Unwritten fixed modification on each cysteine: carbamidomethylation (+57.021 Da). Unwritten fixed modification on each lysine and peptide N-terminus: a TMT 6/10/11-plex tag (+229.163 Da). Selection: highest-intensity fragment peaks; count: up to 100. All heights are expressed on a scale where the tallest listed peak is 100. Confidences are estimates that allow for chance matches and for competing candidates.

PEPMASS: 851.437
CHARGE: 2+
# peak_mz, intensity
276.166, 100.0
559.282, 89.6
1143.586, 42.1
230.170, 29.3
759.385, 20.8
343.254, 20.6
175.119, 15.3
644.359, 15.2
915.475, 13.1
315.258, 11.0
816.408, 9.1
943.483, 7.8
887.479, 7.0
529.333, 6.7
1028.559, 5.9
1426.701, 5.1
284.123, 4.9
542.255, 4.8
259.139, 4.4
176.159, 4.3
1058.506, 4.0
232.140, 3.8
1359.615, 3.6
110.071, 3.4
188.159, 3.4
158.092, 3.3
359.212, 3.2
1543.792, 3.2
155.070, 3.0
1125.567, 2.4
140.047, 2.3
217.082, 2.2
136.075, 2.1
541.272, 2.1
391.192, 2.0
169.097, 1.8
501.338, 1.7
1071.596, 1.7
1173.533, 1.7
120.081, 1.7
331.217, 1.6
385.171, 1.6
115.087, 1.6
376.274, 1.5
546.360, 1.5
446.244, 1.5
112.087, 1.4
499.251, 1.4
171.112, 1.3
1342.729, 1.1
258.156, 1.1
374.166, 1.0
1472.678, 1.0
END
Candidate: LWDDGVIDPADTR
Estimated confidence: very high
Modified residues: only the fixed ones | Calculated monoisotopic mass: 1700.8573 Da | Share of listed intensity explained: 91% | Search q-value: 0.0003 | Source protein: methylcrotonoyl-CoA carboxylase (NEMVEDRAFT_v1g204823, A7S0B5) | Residues: 478-490 | Species: Nematostella vectensis | Neutral mass: 1700.859 Da | Order taken from the database: P9-A10
Peaks accounted for: 175.12 -> y1+, 276.17 -> y2+, 391.19 -> y3+, 559.28 -> y5+, 943.48 -> y9+, 1058.51 -> y10+, 1173.53 -> y11+, 1359.62 -> y12+, 343.25 -> b1+, 529.33 -> b2+, 644.36 -> b3+, 759.39 -> b4+, 816.41 -> b5+, 915.48 -> b6+, 1028.56 -> b7+, 1143.59 -> b8+, 1426.70 -> b11+, 158.09 -> y1-NH3+, 258.16 -> y2-H2O+, 259.14 -> y2-NH3+, 374.17 -> y3-NH3+, 541.27 -> y5-H2O+, 542.26 -> y5-NH3+, 1125.57 -> b8-H2O+, 315.26 -> a1+, 501.34 -> a2+, 887.48 -> a6+, 169.10 -> int. PA, 217.08 -> int. DT, 284.12 -> int. DPA, 385.17 -> int. PADT, 112.09 -> imm R-NH3, 230.17 -> intact tag

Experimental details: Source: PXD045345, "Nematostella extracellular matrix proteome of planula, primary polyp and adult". Source species: Nematostella vectensis. Sample details: material: decellularized mesoglea (extracellular matrix). The enzyme used for digestion was trypsin. Measurements were performed with Q Exactive as the instrument.